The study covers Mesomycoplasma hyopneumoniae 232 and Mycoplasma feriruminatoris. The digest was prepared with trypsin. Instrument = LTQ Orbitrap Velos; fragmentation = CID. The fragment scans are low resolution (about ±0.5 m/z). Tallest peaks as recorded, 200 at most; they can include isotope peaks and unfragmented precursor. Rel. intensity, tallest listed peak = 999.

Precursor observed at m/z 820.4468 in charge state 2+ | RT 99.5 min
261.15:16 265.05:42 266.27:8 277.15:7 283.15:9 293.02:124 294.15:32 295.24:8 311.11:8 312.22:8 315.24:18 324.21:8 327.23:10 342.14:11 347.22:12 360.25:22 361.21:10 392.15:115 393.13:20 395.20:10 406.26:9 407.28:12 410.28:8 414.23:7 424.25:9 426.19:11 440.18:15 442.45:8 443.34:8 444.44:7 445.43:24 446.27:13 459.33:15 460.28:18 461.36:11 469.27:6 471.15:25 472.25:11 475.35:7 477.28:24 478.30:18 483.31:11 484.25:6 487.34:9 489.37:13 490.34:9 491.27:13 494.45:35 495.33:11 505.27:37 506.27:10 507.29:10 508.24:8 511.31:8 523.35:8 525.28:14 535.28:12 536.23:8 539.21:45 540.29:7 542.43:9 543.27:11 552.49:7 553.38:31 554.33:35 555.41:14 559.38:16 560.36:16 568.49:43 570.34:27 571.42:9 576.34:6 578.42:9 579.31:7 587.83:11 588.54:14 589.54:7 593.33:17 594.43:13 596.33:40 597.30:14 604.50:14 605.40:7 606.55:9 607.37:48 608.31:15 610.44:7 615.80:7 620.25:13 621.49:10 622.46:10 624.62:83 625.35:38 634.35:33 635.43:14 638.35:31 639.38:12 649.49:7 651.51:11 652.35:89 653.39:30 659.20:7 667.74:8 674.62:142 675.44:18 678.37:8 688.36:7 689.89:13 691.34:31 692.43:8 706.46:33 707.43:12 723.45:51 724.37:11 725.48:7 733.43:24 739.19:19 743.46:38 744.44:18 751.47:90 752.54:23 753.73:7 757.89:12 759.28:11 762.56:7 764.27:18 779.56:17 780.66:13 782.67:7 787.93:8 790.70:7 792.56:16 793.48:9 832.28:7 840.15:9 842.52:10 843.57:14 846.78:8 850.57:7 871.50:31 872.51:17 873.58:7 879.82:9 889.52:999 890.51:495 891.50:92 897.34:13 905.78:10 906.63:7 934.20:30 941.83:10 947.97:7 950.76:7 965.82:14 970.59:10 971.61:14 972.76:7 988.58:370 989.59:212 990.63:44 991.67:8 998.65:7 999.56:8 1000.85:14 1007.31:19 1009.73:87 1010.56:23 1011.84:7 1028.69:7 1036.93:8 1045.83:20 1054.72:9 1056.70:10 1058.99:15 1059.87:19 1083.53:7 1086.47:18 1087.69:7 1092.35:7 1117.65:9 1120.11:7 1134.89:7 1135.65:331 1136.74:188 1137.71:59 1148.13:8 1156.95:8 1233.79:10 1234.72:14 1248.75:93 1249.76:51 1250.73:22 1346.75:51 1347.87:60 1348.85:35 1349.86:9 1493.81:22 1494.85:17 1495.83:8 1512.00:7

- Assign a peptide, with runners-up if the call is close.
  YEVLFVPTHFIFK (confidence 99%)

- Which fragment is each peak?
  265.05 is a2, 293.02 is b2, 392.15 is b3, 393.13 is b3 iso1, 445.43 is y7^2+, 477.28 is a4, 505.27 is b4, 506.27 is b4 iso1, 554.33 is y4, 555.41 is y4 iso1, 568.49 is y9^2+, 634.35 is b5-H2O, 635.43 is b5-H2O iso1, 652.35 is b5, 653.39 is b5 iso1, 674.62 is y11^2+, 691.34 is y5, 692.43 is y5 iso1, 723.45 is a6, 733.43 is b6-H2O, 751.47 is b6, 752.54 is b6 iso1, 871.50 is y7-H2O, 872.51 is y7-H2O iso1, 889.52 is y7, 890.51 is y7 iso1, 988.58 is y8, 989.59 is y8 iso1, 1135.65 is y9, 1136.74 is y9 iso1, 1248.75 is y10, 1249.76 is y10 iso1, 1346.75 is b11, 1347.87 is y11, 1348.85 is y11 iso1, 1493.81 is b12, 1494.85 is b12 iso1